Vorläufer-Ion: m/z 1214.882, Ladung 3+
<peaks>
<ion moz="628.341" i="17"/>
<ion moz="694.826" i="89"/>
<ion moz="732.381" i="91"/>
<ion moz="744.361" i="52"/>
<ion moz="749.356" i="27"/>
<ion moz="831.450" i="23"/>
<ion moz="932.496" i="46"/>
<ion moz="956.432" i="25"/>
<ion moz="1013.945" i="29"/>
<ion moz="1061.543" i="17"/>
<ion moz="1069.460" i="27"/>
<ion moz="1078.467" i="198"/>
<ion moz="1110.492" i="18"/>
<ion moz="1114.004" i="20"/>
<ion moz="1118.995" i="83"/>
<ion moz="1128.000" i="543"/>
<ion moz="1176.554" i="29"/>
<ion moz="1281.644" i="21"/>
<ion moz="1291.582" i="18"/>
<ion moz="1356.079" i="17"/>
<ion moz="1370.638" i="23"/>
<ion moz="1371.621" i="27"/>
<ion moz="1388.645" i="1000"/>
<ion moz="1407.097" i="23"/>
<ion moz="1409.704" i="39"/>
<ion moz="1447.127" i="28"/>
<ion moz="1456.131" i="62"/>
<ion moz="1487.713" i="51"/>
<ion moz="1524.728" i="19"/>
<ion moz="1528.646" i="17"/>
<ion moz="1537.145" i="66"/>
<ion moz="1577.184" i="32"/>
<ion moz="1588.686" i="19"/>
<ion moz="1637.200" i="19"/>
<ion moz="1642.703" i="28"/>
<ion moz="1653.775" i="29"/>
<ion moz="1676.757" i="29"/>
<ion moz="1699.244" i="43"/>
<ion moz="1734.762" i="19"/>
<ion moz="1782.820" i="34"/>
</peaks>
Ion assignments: y6 732.381; y7 831.450; y8 932.496; y9 1061.543; y11 1291.582; y12 1388.645; y12++ 694.826; y13 1487.713; y13++ 744.361; b11 1281.644; b12 1409.704; b13 1524.728; b14 1653.775; b15 1782.820; b16++ 956.432; b17++ 1013.945; b18++ 1078.467; b19++ 1128.000; b23++ 1356.079; b25++ 1456.131; b27++ 1577.184; b28++ 1642.703; b29++ 1699.244; b30++ 1734.762; y12-H2O 1370.638; y12-NH3 1371.621; b18-H2O++ 1069.460; b19-H2O++ 1118.995; b25-H2O++ 1447.127
Proposed peptides:
1. AFLQAILEHEEQDEEEDEVPDDETVNQMIAR - 0.99
Formula: C153H236N40O61S; Intensity explained: 91%; Bond coverage: 18 of 30; Protein match: SWI/SNF-related matrix-associated actin-dependent regulator of chromatin subfamily A member 4 (Smarca4, Q3TKT4); Position in protein: 1245-1275; Observed mass: 3641.624 Da

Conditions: The analysed material came from Mus musculus. Sample conditions: strain: mouse embryonic stem cells; material: nuclear extract; treatment: DSSO cross-linking; extract: anti-ARID1A immunoprecipitation, high-pH reversed-phase fractionated. Enzyme: trypsin. The spectra come from Orbitrap Fusion Lumos, and fragmentation was by CID.